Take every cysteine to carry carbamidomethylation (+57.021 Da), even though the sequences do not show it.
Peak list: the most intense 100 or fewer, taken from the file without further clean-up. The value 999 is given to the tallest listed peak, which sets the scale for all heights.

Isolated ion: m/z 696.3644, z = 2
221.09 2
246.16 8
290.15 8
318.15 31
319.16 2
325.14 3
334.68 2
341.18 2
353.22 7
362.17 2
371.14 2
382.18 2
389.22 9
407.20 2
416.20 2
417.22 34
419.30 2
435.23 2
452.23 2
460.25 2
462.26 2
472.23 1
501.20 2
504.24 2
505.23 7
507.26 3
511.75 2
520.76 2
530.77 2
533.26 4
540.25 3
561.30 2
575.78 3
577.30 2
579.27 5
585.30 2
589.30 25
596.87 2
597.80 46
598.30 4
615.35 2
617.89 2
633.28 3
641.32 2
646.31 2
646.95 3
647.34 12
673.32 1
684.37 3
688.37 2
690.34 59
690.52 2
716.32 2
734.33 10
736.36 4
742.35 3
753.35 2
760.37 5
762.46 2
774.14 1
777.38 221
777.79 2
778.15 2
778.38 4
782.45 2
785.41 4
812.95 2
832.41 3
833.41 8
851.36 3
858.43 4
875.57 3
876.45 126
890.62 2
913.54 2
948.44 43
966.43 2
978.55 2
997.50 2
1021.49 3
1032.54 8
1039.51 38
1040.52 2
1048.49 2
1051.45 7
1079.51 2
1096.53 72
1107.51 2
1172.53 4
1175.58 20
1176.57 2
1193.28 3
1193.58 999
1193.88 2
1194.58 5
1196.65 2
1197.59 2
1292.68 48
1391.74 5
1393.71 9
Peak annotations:
221.09: internal GY
246.16: y2
318.15: internal PGY
353.22: b4
407.20: internal GYVS
417.22: internal VPGY
511.75: y9-NH3^2+
540.25: y10-NH3^2+
589.30: y5
615.35: b6
673.32: y6-NH3
684.37: b7-H2O
690.34: y6
777.38: y7
778.38: y7 isotope
858.43: y8-H2O
876.45: y8
1021.49: y9-H2O
1039.51: y9
1040.52: y9 isotope
1079.51: y10-NH3
1096.53: y10
1175.58: y11-H2O
1176.57: y11-NH3
1193.58: y11
1194.58: y11 isotope
Best match: VVPGYVSTEVDAR - 0.99
PTMs: none; Theoretical neutral mass: 1390.7092 Da; Matched intensity: 82%; Bond coverage: 8 of 12; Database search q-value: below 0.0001; Protein's organism: Phytophthora nicotianae

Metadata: The biological material was derived from Phytophthora nicotianae. Sample conditions: material: zoospore flagella membrane fraction; time: zoospore stage; medium: V8 liquid medium, then 2% water agar for 7 days, zoospores released in water; extract: membrane-enriched (Mem-PER), SDS-PAGE gel band in-gel tryptic digest. The enzyme used for digestion was trypsin. Mass spectrometer: timsTOF Pro.